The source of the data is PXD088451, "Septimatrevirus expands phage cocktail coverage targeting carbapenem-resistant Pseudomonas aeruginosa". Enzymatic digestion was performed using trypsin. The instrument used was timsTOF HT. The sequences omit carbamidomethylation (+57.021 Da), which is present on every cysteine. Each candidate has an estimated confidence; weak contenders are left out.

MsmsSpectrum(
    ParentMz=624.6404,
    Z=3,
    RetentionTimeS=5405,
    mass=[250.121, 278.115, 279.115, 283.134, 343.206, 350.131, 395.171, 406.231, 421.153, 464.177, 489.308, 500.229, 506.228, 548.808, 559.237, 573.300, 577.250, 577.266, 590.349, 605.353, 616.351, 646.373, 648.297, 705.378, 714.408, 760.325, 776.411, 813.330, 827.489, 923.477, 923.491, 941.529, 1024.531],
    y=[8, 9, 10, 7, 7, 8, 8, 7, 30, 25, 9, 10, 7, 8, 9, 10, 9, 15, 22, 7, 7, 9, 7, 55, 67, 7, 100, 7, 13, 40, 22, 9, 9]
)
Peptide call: NYADLAEATFADALSTAK (almost certain, 99%)
Modifications: none
Bonds covered: 10 of 17
Neutral mass: 1870.899 Da
Order not fixed by the main ion series: N1-Y2, A3-D4, E7-A8, A13-L14, S15-K18
Labelled peaks: [(250.121, "a2"), (278.115, "b2"), (406.231, "y4"), (464.177, "b4"), (577.266, "b5"), (590.349, "y6"), (648.297, "b6"), (705.378, "y7"), (760.325, "b7-NH3"), (776.411, "y8"), (923.477, "y9"), (1024.531, "y10")]